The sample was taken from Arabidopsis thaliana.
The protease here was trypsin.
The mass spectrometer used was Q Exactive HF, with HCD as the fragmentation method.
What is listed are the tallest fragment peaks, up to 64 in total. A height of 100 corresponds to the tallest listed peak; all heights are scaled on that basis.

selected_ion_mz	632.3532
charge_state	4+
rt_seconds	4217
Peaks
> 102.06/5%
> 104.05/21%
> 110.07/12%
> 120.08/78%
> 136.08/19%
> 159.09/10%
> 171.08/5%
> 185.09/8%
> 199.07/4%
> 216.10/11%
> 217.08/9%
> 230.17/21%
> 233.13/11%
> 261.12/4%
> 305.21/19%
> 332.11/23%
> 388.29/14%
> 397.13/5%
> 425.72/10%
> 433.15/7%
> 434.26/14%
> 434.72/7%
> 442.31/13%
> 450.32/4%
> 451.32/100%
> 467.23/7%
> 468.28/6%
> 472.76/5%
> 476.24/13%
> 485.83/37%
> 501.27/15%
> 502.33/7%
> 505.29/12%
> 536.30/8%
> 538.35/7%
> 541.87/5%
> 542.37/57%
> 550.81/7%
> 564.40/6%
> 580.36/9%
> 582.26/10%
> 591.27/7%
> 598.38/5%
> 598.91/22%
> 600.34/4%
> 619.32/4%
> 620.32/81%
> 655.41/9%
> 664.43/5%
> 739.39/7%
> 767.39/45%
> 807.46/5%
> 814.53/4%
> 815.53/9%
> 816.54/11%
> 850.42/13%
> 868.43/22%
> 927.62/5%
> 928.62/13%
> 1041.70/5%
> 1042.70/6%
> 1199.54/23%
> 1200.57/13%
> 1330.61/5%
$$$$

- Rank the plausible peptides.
  [TMTpro]-EADFTTDDMILSK[TMTpro]K[TMTpro]
ID confidence: 99%

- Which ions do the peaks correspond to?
  imm. E (102.06) | imm. M (104.05) | imm. F (120.08) | int. TD-H2O (199.07) | int. TD (217.08) | whole tag (305.21) | int. TDD (332.11) | int. TTDD (433.15) | b1+ (434.26) | y2++ (442.31) | y1+ (451.32) | y3++ (485.83) | b2+ (505.29) | y4++ (542.37) | y5++ (598.91) | b3+ (620.32) | y6++ (664.43) | a4+ (739.39) | b4+ (767.39) | b5-H2O+ (850.42) | b5+ (868.43) | b8+ (1199.54)

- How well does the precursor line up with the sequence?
  Calculated m/z: 632.3540; error: -1.3 ppm.

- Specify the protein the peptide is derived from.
  Chloroplast stem-loop binding protein of 41 kDa b, chloroplastic (CSP41B, Q9SA52), residues 361 to 374 (other genes whose proteins hold it: 1).

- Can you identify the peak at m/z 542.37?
  The ion at m/z 542.37 is y4++, corresponding to the last 4 residues (LSKK), charge 2+.